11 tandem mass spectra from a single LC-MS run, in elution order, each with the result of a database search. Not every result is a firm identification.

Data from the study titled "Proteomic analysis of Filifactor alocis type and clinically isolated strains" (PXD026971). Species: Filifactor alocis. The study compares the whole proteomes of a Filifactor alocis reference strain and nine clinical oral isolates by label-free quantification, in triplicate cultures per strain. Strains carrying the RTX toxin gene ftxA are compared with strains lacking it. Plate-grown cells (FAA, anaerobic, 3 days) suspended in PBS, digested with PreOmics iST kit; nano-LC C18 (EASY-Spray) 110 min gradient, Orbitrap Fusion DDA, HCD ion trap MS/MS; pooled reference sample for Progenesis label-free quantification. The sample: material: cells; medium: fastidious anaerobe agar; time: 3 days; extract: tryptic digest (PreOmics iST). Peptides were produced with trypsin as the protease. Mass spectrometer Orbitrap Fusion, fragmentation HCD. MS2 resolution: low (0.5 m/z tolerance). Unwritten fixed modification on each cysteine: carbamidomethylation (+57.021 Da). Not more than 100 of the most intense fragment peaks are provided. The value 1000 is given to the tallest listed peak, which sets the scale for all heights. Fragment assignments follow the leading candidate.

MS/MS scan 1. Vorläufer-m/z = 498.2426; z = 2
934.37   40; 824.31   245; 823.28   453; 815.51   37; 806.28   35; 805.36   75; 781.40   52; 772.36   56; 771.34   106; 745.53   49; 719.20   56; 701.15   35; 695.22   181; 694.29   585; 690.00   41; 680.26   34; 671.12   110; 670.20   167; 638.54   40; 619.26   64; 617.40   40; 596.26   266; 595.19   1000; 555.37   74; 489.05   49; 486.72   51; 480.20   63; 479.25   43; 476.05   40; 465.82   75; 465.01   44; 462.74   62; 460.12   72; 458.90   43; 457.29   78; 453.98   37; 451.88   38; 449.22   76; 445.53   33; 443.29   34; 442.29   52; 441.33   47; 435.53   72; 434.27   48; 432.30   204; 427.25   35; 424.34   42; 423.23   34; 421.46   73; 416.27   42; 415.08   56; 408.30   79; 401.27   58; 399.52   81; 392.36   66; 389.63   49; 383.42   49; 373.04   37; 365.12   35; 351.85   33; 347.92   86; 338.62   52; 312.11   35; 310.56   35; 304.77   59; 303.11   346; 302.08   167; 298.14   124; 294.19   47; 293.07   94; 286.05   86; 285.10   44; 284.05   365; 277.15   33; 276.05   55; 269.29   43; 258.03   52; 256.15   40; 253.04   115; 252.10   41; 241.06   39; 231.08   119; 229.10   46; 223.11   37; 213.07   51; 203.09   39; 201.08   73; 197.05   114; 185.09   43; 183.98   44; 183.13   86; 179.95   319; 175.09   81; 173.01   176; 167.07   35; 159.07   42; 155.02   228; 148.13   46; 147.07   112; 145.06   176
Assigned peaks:
- 175.09: y1
- 303.11: y3
- 432.30: y4
- 595.19: y5
- 298.14: y5(2+)
- 694.29: y6
- 347.92: y6(2+)
- 823.28: y7
- 173.01: b2
- 302.08: b3
- 229.10: y2-17
- 286.05: y3-17
- 415.08: y4-17
- 805.36: y7-18
- 155.02: b2-18
- 284.05: b3-18
- 145.06: a2
- 596.26: y5+i
- 695.22: y6+i
- 824.31: y7+i
First choice: ATEVYEGAR
Confidence: high
Backbone bonds with an ion: 6 of 8 | Protein's organism: Filifactor alocis

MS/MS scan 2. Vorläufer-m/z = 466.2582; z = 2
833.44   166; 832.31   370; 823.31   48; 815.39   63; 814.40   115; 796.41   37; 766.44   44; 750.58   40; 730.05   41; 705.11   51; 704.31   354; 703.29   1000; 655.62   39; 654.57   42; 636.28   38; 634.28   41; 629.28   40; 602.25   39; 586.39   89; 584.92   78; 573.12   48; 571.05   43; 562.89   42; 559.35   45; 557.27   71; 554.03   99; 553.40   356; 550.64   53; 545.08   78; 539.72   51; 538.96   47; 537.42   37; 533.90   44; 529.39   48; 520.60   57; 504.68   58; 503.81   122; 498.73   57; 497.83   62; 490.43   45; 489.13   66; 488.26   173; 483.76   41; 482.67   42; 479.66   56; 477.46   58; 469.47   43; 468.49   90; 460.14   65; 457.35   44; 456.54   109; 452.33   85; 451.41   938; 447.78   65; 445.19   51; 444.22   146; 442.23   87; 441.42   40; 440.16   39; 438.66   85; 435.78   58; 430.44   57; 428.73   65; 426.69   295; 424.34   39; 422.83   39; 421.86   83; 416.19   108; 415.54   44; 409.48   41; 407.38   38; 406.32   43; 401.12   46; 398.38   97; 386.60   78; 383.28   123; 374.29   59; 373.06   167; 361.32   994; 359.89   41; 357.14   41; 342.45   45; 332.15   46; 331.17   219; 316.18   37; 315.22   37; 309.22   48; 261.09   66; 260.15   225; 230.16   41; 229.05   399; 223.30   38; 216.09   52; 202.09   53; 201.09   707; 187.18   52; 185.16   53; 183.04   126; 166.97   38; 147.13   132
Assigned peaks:
- 147.13: y1
- 260.15: y2
- 373.06: y3
- 488.26: y4
- 703.29: y6
- 832.31: y7
- 229.05: b2
- 316.18: b3
- 444.22: b4
- 814.40: y7-18
- 201.09: a2
- 445.19: b4+i
- 489.13: y4+i
- 704.31: y6+i
- 833.44: y7+i
First choice: VESQDLLK
Confidence: fairly high
Backbone bonds with an ion: 7 of 7 | Protein's organism: Filifactor alocis

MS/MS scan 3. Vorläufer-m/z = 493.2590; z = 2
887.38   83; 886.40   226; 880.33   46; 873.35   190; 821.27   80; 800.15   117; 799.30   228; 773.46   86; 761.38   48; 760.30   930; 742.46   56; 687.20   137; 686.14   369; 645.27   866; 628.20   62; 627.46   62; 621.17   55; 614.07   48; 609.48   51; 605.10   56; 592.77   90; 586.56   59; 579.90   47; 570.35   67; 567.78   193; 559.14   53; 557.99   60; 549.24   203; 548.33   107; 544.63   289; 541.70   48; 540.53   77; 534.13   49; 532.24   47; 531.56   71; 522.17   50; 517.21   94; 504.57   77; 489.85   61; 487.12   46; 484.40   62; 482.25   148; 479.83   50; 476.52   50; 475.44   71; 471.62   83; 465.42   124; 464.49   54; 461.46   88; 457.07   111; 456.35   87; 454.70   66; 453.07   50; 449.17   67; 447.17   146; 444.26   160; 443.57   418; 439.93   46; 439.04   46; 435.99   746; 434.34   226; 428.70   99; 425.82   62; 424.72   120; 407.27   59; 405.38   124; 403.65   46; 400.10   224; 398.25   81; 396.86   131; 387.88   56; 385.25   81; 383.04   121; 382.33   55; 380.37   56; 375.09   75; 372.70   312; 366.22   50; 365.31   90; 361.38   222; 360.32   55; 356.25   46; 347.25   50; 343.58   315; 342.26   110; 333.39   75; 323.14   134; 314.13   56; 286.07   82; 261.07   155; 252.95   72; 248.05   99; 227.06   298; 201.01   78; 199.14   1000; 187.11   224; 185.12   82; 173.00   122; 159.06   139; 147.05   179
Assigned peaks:
- 147.05: y1
- 248.05: y2
- 434.34: y3
- 549.24: y4
- 686.14: y5
- 343.58: y5(2+)
- 799.30: y6
- 886.40: y7
- 443.57: y7(2+)
- 187.11: b2
- 532.24: y4-17
- 534.13: b5-18
- 821.27: b7-18
- 687.20: y5+i
- 800.15: y6+i
- 887.38: y7+i
First choice: VSLHDWTK
Confidence: high
Backbone bonds with an ion: 7 of 7 | Protein's organism: Filifactor alocis

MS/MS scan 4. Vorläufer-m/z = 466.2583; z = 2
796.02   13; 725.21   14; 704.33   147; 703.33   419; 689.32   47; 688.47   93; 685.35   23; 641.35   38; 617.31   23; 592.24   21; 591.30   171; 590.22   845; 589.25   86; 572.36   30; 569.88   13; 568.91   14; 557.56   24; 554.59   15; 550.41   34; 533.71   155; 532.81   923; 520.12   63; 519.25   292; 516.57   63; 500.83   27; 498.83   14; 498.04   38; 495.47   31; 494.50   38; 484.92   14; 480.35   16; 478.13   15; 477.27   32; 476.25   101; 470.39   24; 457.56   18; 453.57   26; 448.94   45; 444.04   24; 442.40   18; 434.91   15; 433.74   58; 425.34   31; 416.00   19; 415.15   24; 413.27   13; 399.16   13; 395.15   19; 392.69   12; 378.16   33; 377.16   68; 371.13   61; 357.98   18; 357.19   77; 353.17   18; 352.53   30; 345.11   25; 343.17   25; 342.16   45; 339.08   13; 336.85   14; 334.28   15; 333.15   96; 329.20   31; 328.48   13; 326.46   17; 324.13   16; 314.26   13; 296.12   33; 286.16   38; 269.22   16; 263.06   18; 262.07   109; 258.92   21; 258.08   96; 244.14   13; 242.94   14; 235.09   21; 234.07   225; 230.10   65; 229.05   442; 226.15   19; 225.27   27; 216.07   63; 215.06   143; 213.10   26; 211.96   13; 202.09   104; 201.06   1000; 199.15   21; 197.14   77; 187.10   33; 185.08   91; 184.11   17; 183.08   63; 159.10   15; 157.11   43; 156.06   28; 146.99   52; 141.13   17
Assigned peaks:
- 146.99: y1
- 234.07: y2
- 333.15: y3
- 519.25: y5
- 590.22: y6
- 703.33: y7
- 229.05: b2
- 342.16: b3
- 685.35: y7-18
- 201.06: a2
- 520.12: y5+i
- 591.30: y6+i
- 704.33: y7+i
First choice: DLIAGEVSK
Confidence: fairly high
Backbone bonds with an ion: 6 of 8 | Protein's organism: Filifactor alocis

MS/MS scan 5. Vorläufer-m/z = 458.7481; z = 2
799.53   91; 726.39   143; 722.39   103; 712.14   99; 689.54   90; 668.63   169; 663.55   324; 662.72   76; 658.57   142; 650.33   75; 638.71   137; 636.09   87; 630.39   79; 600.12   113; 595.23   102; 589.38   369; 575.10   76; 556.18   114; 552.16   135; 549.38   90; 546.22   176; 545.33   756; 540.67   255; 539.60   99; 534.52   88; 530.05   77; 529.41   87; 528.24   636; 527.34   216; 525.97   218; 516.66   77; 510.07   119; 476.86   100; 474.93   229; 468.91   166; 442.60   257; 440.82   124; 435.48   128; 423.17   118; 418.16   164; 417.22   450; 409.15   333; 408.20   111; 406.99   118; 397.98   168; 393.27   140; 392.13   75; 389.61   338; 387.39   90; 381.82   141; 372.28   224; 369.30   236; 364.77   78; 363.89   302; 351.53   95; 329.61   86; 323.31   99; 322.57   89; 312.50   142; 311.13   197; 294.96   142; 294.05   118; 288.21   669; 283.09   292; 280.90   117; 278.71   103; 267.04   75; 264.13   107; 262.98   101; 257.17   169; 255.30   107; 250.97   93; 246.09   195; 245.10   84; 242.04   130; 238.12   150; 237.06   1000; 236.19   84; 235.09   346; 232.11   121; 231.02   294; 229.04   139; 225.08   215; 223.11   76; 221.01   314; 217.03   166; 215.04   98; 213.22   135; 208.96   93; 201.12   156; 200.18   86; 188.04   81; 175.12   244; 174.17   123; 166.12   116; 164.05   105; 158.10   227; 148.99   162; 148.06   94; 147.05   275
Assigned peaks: none
First choice: unknown

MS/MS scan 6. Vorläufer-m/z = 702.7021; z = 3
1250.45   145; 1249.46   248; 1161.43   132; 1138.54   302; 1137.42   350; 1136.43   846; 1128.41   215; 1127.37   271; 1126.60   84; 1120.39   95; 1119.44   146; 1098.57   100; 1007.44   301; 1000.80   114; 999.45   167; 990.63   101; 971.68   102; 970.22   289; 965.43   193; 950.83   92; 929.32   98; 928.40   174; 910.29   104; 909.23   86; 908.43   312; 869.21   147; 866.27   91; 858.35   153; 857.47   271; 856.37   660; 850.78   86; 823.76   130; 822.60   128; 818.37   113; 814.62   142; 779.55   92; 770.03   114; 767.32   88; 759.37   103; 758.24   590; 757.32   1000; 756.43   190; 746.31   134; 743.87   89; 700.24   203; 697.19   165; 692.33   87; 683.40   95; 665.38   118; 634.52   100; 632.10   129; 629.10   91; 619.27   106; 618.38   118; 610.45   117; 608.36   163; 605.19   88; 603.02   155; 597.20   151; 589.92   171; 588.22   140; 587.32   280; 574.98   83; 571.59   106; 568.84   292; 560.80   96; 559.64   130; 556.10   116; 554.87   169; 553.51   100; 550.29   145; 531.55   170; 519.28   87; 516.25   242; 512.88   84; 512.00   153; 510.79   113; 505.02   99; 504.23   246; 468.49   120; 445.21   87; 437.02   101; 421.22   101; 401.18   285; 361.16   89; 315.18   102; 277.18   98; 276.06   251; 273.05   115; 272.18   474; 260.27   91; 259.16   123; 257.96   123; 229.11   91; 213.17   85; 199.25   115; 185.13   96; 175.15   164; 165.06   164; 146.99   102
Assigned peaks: none
First choice: no confident match

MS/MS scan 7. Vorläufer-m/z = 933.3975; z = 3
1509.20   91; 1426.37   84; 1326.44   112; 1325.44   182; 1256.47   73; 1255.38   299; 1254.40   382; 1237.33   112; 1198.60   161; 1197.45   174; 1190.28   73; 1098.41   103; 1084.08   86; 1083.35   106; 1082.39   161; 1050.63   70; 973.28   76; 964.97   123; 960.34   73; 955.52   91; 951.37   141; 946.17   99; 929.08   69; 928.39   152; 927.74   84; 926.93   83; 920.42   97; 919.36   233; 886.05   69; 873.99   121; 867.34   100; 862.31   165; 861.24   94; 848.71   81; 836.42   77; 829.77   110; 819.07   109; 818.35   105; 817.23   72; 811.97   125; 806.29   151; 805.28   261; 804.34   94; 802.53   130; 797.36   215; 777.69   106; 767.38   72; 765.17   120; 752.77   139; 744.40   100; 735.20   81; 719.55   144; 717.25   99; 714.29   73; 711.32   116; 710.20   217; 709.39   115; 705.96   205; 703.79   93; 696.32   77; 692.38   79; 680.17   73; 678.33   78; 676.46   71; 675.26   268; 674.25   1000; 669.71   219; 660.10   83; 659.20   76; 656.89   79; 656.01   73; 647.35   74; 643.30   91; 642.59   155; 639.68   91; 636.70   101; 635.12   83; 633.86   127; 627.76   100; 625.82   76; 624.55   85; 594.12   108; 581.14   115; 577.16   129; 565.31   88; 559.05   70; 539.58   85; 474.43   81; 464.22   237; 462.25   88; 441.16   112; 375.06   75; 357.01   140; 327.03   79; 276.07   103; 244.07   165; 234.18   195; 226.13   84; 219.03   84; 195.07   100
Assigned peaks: none
First choice: unknown

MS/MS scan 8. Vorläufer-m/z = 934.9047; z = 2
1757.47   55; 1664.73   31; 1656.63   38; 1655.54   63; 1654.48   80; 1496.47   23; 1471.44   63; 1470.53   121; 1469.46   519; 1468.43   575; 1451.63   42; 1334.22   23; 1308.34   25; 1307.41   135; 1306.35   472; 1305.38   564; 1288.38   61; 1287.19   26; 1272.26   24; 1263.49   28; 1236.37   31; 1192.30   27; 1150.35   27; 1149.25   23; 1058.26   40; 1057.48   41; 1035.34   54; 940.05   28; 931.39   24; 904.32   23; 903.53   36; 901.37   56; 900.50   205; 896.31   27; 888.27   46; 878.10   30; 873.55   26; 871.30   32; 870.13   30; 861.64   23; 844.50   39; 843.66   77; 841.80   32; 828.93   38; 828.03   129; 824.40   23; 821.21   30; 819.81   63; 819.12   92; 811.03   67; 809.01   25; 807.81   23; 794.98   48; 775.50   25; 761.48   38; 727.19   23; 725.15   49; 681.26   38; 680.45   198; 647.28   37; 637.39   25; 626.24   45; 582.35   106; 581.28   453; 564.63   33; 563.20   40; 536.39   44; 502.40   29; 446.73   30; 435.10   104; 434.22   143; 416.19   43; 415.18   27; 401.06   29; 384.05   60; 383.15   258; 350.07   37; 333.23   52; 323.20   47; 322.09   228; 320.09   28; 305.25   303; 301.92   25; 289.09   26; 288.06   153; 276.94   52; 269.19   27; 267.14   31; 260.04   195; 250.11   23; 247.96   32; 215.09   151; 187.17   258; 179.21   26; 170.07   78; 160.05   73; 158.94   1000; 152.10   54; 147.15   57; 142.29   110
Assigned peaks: none
First choice: not identified

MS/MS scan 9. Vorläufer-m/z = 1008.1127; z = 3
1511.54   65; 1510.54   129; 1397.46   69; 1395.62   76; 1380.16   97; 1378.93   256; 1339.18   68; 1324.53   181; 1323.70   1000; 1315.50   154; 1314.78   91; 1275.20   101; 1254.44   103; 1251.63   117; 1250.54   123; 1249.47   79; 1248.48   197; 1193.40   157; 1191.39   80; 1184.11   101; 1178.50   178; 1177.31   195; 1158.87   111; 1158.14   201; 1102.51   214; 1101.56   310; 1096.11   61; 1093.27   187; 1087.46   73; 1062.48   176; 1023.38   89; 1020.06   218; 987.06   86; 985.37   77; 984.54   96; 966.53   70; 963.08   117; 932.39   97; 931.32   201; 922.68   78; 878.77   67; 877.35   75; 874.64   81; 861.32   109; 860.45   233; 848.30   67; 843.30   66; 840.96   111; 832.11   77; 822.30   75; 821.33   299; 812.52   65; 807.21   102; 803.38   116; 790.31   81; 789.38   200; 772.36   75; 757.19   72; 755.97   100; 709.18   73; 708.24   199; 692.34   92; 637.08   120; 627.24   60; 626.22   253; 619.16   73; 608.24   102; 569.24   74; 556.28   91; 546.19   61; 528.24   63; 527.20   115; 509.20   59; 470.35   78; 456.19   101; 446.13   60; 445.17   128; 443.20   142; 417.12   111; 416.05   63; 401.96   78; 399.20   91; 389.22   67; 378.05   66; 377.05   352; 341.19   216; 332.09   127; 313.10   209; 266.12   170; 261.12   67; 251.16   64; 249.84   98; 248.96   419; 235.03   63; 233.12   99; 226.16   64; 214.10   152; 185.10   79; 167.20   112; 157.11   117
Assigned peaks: none
First choice: none found

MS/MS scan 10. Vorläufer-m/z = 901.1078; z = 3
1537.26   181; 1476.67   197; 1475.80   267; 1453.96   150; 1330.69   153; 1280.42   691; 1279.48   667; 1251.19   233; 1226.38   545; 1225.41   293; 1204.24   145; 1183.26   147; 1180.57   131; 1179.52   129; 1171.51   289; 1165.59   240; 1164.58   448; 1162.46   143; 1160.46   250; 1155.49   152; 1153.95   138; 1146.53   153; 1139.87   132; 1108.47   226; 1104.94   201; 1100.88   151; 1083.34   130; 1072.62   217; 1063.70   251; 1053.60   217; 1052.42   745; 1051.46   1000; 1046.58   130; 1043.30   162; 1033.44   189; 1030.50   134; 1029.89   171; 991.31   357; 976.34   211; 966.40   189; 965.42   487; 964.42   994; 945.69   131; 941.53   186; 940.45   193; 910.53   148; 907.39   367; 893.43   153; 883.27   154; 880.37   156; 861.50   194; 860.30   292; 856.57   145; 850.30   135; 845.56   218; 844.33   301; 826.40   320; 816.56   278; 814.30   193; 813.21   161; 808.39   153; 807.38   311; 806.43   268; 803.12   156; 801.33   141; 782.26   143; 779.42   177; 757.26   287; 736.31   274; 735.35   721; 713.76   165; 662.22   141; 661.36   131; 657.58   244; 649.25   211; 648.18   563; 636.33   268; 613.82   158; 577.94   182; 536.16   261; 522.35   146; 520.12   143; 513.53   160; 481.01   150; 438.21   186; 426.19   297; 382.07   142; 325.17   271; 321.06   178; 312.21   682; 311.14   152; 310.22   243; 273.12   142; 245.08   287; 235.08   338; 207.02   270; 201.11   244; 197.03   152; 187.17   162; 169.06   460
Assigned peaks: none
First choice: unidentified

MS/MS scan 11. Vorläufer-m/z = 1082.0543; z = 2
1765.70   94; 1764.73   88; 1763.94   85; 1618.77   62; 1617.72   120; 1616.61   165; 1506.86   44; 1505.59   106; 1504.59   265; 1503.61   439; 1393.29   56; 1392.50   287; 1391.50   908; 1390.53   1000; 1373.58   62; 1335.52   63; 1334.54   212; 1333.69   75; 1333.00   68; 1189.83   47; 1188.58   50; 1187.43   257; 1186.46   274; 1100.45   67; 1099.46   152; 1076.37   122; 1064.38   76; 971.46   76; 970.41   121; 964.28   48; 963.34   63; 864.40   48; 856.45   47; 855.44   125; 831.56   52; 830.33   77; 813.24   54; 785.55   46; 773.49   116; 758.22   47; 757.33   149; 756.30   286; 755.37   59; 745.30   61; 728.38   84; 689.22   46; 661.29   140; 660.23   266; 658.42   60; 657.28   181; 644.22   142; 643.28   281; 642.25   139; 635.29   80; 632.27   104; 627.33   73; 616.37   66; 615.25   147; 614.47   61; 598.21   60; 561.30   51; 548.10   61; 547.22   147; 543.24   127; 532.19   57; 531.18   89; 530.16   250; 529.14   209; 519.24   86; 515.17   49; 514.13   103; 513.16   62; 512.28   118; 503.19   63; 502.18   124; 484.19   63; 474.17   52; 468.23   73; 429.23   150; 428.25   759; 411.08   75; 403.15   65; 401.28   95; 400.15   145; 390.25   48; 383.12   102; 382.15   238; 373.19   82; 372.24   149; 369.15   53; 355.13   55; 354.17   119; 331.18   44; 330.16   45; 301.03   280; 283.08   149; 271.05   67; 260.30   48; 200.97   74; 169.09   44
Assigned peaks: none
First choice: no reliable match